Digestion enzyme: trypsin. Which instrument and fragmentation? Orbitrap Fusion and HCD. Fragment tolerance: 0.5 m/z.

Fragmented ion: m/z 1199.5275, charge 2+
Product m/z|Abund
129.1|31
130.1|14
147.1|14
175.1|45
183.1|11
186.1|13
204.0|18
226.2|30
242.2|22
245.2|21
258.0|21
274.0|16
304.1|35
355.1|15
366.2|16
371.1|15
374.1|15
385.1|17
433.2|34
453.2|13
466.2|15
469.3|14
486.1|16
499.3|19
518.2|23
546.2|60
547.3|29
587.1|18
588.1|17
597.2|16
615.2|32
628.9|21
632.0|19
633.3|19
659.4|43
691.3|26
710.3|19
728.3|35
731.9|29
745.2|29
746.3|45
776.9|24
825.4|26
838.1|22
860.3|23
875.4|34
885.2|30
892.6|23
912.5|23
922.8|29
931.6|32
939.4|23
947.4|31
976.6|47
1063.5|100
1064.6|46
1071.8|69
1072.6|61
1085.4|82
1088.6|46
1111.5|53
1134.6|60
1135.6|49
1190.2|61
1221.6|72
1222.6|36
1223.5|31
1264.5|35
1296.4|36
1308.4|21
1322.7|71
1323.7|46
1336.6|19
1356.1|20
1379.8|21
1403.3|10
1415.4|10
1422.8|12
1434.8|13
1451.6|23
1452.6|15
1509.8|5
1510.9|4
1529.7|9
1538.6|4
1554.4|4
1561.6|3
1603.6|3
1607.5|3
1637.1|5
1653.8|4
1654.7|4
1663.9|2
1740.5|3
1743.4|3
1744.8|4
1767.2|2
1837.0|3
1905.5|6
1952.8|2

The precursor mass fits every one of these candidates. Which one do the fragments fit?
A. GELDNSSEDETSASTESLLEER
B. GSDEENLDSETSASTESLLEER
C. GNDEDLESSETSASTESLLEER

Candidate B.

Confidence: 0.99
Annotation: 175.1 -> y1, 304.1 -> y2, 433.2 -> y3, 546.2 -> y4, 659.4 -> y5, 746.3 -> y6, 875.4 -> y7, 976.6 -> y8, 1063.5 -> y9, 1134.6 -> y10, 1221.6 -> y11, 1322.7 -> y12, 1451.6 -> y13, 1538.6 -> y14, 1653.8 -> y15, 518.2 -> b5, 745.2 -> b7, 860.3 -> b8, 947.4 -> b9, 1264.5 -> b12, 242.2 -> b3-H2O, 371.1 -> b4-H2O, 615.2 -> b6-NH3, 728.3 -> b7-NH3 or y6-H2O, 1190.2 -> precursor-H2O++, 547.3 -> y4 isotope, 1064.6 -> y9 isotope, 1135.6 -> y10 isotope, 1222.6 -> y11 isotope, 1323.7 -> y12 isotope, 1452.6 -> y13 isotope, 1654.7 -> y15 isotope